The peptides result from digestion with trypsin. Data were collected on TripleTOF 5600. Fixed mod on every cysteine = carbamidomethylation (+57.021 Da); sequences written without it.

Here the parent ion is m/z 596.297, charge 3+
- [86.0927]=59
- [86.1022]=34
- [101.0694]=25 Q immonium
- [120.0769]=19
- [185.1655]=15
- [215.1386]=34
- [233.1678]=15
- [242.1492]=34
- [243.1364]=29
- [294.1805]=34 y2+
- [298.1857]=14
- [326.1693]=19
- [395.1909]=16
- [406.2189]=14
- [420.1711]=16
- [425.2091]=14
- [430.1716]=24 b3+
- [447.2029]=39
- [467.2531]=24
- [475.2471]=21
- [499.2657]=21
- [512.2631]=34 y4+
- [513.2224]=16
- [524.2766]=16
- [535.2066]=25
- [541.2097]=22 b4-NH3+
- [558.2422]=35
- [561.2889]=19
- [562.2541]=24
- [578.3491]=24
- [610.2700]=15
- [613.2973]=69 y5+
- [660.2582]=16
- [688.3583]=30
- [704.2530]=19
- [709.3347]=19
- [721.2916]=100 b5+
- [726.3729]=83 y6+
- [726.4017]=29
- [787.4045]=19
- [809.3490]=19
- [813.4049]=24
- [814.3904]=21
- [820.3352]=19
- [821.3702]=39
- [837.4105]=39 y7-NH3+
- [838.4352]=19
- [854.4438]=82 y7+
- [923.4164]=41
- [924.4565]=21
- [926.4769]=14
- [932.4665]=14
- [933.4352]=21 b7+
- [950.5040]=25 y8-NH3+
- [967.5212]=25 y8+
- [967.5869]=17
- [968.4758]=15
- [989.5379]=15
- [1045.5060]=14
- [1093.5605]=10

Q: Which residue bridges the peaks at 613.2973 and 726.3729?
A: Observed 113.0756, residue mass 113.0841, matched to leucine or isoleucine (L/I).

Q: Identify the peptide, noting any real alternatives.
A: WDQQYVIQLTSMFK - high, 99%

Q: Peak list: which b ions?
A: b3, b5 and b7.

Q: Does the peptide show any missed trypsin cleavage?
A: Zero missed sites.

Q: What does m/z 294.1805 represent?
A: mz=294.1805; ion=y2+; description=the last 2 residues (FK), charge 1+